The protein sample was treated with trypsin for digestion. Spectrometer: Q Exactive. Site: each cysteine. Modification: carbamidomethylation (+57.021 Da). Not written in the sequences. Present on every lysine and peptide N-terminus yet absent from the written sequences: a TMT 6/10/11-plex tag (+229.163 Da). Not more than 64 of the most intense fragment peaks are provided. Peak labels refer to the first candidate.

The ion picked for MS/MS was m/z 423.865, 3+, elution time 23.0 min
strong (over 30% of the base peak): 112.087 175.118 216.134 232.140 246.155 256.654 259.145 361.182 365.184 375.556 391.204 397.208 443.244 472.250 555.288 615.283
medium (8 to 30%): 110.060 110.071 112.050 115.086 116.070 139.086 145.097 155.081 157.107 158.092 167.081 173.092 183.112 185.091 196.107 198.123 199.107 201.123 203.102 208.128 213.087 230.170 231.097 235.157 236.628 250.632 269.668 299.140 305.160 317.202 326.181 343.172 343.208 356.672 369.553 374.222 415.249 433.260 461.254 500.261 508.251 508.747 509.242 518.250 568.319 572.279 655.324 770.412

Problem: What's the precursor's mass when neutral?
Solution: Using (m/z − 1.00728) × 3, the mass is 1268.573 Da.

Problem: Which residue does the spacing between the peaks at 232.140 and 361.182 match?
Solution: Observed 129.042, residue mass 129.043, matched to glutamate (E).

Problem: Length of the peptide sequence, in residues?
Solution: It has 9 residues.

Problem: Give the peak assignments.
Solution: 391.20 -> p-H3PO4³⁺, 175.12 -> y1, 443.24 -> b3-H3PO4, 259.15 -> y4²⁺, 232.14 -> y2, 365.18 -> y6²⁺, 112.09 -> imm R-NH3, 615.28 -> y5-NH3, 361.18 -> y3, 158.09 -> y1-NH3, 230.17 -> whole tag, 374.22 -> b2, 317.20 -> b1, 500.26 -> y4-NH3, 655.32 -> b5-H3PO4, 356.67 -> y6-NH3²⁺, 343.17 -> y3-H2O, 157.11 -> y1-H2O, 250.63 -> y4-NH3²⁺

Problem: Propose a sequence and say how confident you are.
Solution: SGS[Phospho]PDREGR
Posterior probability: 0.99
Close rivals: n/a